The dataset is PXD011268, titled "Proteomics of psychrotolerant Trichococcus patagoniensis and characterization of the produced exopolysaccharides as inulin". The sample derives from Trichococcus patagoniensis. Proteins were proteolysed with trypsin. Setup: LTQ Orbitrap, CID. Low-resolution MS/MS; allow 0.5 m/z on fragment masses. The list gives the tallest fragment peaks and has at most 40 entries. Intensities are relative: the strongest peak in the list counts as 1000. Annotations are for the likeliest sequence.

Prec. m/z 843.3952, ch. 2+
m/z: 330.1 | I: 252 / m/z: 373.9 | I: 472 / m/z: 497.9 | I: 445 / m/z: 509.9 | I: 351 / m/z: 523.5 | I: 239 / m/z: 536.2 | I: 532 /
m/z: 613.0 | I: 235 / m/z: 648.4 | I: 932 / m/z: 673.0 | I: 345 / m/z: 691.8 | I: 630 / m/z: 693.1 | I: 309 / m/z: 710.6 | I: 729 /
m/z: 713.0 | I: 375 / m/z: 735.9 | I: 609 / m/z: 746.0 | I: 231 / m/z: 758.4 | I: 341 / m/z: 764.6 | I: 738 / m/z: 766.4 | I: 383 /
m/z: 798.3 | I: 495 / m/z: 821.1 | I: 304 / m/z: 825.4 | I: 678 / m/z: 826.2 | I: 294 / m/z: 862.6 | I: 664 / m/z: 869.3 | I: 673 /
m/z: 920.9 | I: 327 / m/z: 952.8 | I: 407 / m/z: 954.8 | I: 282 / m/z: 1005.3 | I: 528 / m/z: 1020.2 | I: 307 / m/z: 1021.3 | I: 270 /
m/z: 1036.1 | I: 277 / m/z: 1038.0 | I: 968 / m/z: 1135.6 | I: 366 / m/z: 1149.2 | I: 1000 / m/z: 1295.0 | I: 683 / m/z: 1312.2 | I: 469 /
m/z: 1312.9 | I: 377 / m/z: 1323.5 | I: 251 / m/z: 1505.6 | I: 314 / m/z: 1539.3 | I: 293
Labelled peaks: 1036.1 -> y8+, 1149.2 -> y9+, 1312.2 -> y10+, 713.0 -> y11++, 373.9 -> b3+, 1038.0 -> b8+, 1539.3 -> b12+, 1020.2 -> b8-H2O+
Ranked matches:
1. MELYLDC[Carbamidomethyl]LPC[Carbamidomethyl]MLK (high, 99%)
Modified residues: carbamidomethylation on C7 and carbamidomethylation on C10
Theoretical neutral mass: 1684.7697 Da
Precursor mass error: +3.7 ppm
Share of listed intensity explained: 23%
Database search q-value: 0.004
Protein: Damage-control phosphatase ARMT1-like metal-binding domain-containing protein (C8U37_10849, A0A2T5IKY0)
Residues: 1-13
Organism: Trichococcus patagoniensis
Precursor neutral mass: 1684.776 Da
Order taken from the database: M1-E2, D6-L8, P9-L12